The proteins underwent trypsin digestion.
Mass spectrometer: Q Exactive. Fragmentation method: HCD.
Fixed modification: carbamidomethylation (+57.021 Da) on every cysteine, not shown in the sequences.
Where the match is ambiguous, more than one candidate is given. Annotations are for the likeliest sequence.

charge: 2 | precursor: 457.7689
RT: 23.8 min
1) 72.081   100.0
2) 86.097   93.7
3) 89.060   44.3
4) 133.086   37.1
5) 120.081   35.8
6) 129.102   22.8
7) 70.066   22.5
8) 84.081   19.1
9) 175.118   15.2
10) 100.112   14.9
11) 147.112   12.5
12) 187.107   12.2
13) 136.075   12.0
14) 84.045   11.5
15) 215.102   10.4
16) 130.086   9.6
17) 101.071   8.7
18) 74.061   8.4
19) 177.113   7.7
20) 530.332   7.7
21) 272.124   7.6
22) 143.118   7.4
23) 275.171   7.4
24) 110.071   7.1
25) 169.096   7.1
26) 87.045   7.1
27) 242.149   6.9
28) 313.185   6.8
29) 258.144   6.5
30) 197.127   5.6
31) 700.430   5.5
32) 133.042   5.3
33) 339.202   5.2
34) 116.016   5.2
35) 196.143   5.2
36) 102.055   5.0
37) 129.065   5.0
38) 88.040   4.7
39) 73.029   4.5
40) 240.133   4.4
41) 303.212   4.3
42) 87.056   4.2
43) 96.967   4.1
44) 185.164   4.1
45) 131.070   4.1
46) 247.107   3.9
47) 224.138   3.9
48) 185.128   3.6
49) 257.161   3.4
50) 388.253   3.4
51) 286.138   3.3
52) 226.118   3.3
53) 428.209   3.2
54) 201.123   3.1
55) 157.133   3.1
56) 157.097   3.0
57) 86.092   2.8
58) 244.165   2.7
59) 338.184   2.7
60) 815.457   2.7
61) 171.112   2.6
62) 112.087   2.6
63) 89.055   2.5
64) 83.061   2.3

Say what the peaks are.
72.081: immonium V; 86.097: immonium L/I; 129.102: y1-H2O; 84.081: immonium K-NH3; 147.112: y1; 187.107: a2; 84.045: immonium Q-NH3; 215.102: b2; 130.086: y1-NH3; 101.071: immonium Q; 530.332: y5; 272.124: b3; 275.171: y2; 242.149: internal GLA; 313.185: internal ALQ; 258.144: y2-NH3; 700.430: y7; 88.040: immonium D; 257.161: y2-H2O; 388.253: y3; 286.138: internal DGL; 815.457: y8

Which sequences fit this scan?
VDGLAALQK, 0.99

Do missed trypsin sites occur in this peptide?
No missed cleavages.